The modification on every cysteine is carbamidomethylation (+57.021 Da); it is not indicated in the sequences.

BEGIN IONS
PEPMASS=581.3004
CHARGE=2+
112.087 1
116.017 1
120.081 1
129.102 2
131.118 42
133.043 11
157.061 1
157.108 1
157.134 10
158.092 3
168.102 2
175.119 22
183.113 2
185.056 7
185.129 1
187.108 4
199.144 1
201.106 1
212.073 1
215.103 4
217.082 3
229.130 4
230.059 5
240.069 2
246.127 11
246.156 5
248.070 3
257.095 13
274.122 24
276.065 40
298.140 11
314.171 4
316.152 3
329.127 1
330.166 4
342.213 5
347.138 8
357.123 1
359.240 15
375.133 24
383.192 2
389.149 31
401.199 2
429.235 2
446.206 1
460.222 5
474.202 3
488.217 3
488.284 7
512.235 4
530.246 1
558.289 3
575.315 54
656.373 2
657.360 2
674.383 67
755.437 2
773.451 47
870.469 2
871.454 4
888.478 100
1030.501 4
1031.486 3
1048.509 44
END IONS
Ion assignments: y(1) = 175.12, y(2) = 246.16, y(3) = 359.24, y(4) = 488.28, y(5) = 575.32, y(6) = 674.38, y(7) = 773.45, y(8) = 888.48, y(9) = 1048.51, b(2) = 274.12, b(3) = 389.15, b(4) = 488.22, y(1)-H2O = 157.11, y(1)-NH3 = 158.09, y(2)-NH3 = 229.13, y(3)-NH3 = 342.21, y(5)-NH3 = 558.29, y(6)-H2O = 656.37, y(6)-NH3 = 657.36, y(7)-H2O = 755.44, y(8)-H2O = 870.47, y(8)-NH3 = 871.45, y(9)-H2O = 1030.50, y(9)-NH3 = 1031.49, a(2) = 246.13, a(4) = 460.22, internal LA-CO = 157.13, internal LA = 185.13, internal VS = 187.11, internal VV = 199.14, internal DV = 215.10, internal SE = 217.08, internal CD-CO = 248.07, internal CD = 276.07, internal VSE-H2O = 298.14, internal DVV = 314.17, internal VSE = 316.15, internal SEL = 330.17, internal CDV = 375.13, internal VSEL = 429.24, internal CDVV = 474.20, imm. R-NH3 = 112.09, imm. C(cam) = 133.04
Assignment: ICDVVSELAR - firm, 99%
Mods: only the fixed ones | Formula: C48H84N14O17S | Calculated mass: 1160.5860 Da | Mass error: +0.2 ppm | Intensity explained: 85% | Bonds covered: 9 of 9

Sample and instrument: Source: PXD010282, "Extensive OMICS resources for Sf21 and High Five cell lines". The study covers Spodoptera frugiperda and Trichoplusia ni. Experimental condition: strain: Sf21; material: cells; extract: tryptic peptides, high pH reversed-phase prefractionated; method: MaxQuant Andromeda peak list, HCD FTMS. Protease: trypsin. The software merged each recognised isotope cluster into one peak at charge 1.